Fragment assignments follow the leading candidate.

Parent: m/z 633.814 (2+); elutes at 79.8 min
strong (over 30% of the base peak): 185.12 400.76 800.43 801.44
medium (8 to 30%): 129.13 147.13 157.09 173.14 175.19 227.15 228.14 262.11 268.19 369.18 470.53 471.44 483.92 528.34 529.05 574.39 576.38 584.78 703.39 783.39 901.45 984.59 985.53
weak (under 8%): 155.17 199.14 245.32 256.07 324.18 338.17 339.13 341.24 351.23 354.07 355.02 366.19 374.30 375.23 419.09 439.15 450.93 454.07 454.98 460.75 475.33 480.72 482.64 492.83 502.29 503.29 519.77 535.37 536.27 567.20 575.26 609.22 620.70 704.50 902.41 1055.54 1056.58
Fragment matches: y1 (175.19), y2 (262.11), y3 (375.23), y4 (503.29), y5 (574.39), y6 (703.39), y7 (800.43), y7^2 (400.76), y8 (901.45), b2 (185.12), b3 (366.19), y7-NH3 (783.39), y9-H3PO4 (984.59), y9-H3PO4^2 (492.83), y10-H3PO4 (1055.54), y10-H3PO4^2 (528.34), b3-H3PO4 (268.19), b4-H3PO4 (369.18), a3 (338.17), a4 (439.15), a5 (536.27), a2 or y1-H2O (157.09), prec-H3PO4^2 (584.78), y5+i (575.26), y6+i (704.50), y7+i (801.44), y8+i (902.41), y9-H3PO4+i (985.53), y10-H3PO4+i (1056.58)
Peptide call: IAT[Phospho]TPEAQISR
Estimated probability: 95%
Theoretical neutral mass: 1265.6017 Da; Matched intensity: 63%; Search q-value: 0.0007; Species: Saccharomyces cerevisiae; Measured neutral mass: 1265.613 Da; Residues the ladder does not order: I1-A2

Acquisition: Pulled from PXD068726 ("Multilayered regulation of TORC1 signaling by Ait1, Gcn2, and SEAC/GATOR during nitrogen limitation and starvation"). The sample material stems from Saccharomyces cerevisiae. The study examines how the TORC1 regulators Ait1, Gcn2 and SEAC/GATOR tune TORC1 signalling in budding yeast as cells shift from glutamine to proline medium and then to complete nitrogen starvation. Phosphoproteomics, with total protein measured from the enrichment flow-through, is compared across mutant strains and nitrogen conditions. The proteins were cleaved with trypsin. Run on Orbitrap Fusion Lumos. Low-resolution MS/MS; allow 0.5 m/z on fragment masses.